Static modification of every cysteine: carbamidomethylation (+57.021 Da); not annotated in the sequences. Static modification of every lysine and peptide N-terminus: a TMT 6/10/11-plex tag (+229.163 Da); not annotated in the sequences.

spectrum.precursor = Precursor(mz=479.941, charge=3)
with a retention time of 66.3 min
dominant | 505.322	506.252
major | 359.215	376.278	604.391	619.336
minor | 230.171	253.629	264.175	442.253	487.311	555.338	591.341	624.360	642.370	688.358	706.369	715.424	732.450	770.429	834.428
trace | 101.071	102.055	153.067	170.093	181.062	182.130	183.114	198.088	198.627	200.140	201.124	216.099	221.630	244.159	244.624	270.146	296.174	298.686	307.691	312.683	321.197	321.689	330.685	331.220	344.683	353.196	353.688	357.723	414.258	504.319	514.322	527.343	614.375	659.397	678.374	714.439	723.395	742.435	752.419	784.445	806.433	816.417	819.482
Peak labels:
376.278,y(1)
505.322,y(2)
604.391,y(3)
732.450,y(4)
819.482,y(5)
359.215,b(1)
506.252,b(2)
619.336,b(3)
706.369,b(4)
834.428,b(5)
487.311,y(2)-H2O
244.159,y(2)-H2O++
714.439,y(4)-H2O
715.424,y(4)-NH3
357.723,y(4)-H2O++
442.253,b(2)-CH4SO
555.338,b(3)-CH4SO
642.370,b(4)-CH4SO
688.358,b(4)-H2O
770.429,b(5)-CH4SO
816.417,b(5)-H2O
331.220,a(1)
591.341,a(3)
678.374,a(4)
806.433,a(5)
183.114,internal LS-H2O
198.088,internal SQ-H2O
201.124,internal LS
216.099,internal SQ
101.071,immonium Q
102.055,immonium E
230.171,intact tag
Call: EM[Oxidation]LSQVEK
Est. probability: 0.99
Lower-ranked matches: none
Mods: oxidation on M2
Chemical formula: C56[13C]8H110N12[15N]2O20S
Calculated monoisotopic mass: 1436.7951 Da
Explained intensity: 80%
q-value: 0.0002
Source protein: Chemotaxis protein CheA (Dhaf_4155, B8FTS1)
Location: 108-115

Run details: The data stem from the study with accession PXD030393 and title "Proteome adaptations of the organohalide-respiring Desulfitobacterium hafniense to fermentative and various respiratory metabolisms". Sample: Desulfitobacterium hafniense DCB-2. Conditions of this sample: strain: DCB-2; material: cells; extract: OFF-Gel peptide fraction; fraction: 02. Proteins were proteolysed with trypsin. Fragment spectra were generated by HCD and measured on Orbitrap Fusion Lumos.